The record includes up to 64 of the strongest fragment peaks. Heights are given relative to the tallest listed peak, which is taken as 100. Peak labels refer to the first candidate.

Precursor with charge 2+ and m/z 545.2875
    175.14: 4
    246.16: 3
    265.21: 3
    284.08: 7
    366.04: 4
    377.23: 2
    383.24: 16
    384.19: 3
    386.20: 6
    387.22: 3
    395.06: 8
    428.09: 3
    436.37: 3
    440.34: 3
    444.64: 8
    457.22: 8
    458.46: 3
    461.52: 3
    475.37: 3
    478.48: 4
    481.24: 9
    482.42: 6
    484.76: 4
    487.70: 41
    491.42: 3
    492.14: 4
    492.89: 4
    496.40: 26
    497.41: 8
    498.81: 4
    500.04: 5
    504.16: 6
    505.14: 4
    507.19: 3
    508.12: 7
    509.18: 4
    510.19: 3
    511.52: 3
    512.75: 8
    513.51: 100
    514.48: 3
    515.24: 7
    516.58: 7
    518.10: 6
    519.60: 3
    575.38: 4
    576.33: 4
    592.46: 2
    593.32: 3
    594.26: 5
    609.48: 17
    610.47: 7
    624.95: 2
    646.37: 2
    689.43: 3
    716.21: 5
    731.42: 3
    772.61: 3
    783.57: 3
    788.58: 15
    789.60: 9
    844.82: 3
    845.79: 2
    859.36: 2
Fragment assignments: -
Call: none found
Precursor neutral mass: 1088.560 Da

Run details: The biological material was derived from Gallus gallus. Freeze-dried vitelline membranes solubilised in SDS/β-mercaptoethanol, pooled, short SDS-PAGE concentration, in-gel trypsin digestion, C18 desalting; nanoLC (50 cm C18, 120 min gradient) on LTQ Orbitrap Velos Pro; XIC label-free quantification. Digestion was done with trypsin. Instrument for these spectra: LTQ Orbitrap Velos. Fragments were measured at unit resolution, so match them within 0.5 m/z.